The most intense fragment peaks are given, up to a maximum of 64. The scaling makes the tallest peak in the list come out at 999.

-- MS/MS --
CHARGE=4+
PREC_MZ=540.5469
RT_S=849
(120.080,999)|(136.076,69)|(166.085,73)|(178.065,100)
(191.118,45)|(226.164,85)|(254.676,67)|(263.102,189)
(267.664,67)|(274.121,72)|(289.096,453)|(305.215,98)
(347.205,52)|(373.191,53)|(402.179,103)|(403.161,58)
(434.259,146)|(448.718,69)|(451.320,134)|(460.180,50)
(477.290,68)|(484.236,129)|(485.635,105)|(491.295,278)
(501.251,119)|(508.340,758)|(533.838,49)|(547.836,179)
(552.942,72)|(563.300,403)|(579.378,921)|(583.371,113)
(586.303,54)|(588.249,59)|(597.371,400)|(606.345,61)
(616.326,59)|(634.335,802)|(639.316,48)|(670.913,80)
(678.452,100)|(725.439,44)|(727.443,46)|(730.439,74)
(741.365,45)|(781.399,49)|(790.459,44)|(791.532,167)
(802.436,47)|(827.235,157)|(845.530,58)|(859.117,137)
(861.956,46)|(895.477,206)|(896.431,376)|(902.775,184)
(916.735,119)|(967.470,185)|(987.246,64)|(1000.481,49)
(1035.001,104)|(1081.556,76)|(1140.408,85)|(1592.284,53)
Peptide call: (tmtpro)-EEAFDAIC(cam)QLVAGK(tmtpro)
Posterior probability: 0.99
Modified residues: a TMTpro tag on the N-terminus, carbamidomethylation on C8 and a TMTpro tag on K14; Formula: C83[13C]14H157N19[15N]4O29S; Calculated monoisotopic mass: 2158.1589 Da; Error: -0.2 ppm; Bond coverage: 11 of 13; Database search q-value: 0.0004; Taxon: Homo sapiens; Residues whose order the peaks leave open: I7-Q9
Marked peaks: {"120.080": "imm(F)", "226.164": "y1^2", "254.676": "y2^2", "263.102": "int FD", "274.121": "int IC(cam)", "289.096": "int C(cam)Q", "305.215": "cleaved tag", "402.179": "int IC(cam)Q", "434.259": "b1", "451.320": "y1", "501.251": "int C(cam)QLV", "508.340": "y2", "563.300": "b2", "579.378": "y3", "606.345": "a3", "616.326": "b3-H2O", "634.335": "b3", "678.452": "y4", "781.399": "b4", "791.532": "y5", "896.431": "b5", "967.470": "b6"}

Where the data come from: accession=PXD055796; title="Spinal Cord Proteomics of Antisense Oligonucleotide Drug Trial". Sample: Homo sapiens. Experimental condition: run type: fraction series; material: spinal cord tissue; extract: high-pH reversed-phase peptide fraction; fraction: 05. The enzyme used for digestion was trypsin. For these measurements the instrument was Orbitrap Astral and fragmentation was done by HCD.